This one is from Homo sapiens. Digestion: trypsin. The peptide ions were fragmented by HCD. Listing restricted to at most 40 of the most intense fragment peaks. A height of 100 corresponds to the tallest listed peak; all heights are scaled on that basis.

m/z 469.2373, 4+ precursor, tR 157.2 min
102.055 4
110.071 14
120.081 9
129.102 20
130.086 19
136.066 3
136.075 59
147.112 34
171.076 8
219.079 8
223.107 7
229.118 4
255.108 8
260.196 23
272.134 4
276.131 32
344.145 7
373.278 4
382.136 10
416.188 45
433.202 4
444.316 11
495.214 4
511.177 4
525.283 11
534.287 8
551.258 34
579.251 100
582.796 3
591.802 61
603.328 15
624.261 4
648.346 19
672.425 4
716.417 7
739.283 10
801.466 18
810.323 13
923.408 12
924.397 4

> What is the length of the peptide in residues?
Number of residues: 16.

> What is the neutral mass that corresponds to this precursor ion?
Result 1872.920 Da; calc: (m/z − 1.00728) × 4.

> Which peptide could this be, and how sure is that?
DRSGYIDEHELDALLK
Confidence: very strong, 99%

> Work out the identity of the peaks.
y1 = 147.112, y2 = 260.196, y3 = 373.278, y4 = 444.316, y6 = 672.425, y7 = 801.466, y9^2 = 534.287, y10^2 = 591.802, y11^2 = 648.346, b2 = 272.134, b4 = 416.188, b5 = 579.251, y1-H2O = 129.102, y1-NH3 = 130.086, y9-H2O^2 = 525.283, y10-H2O^2 = 582.796, b2-NH3 = 255.108, a5 = 551.258, ID internal = 229.118, DEH internal = 382.136, IDEH internal = 495.214, DEHE internal = 511.177, imm. E = 102.055, imm. H = 110.071, imm. Y = 136.075

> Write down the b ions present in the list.
b2, b4 and b5.

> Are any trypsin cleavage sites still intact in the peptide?
Uncut after R2; total 1.

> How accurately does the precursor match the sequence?
Computed m/z 469.2377, giving -0.9 ppm error.

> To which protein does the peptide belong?
Calretinin (CALB2, P22676), residues 210 to 225.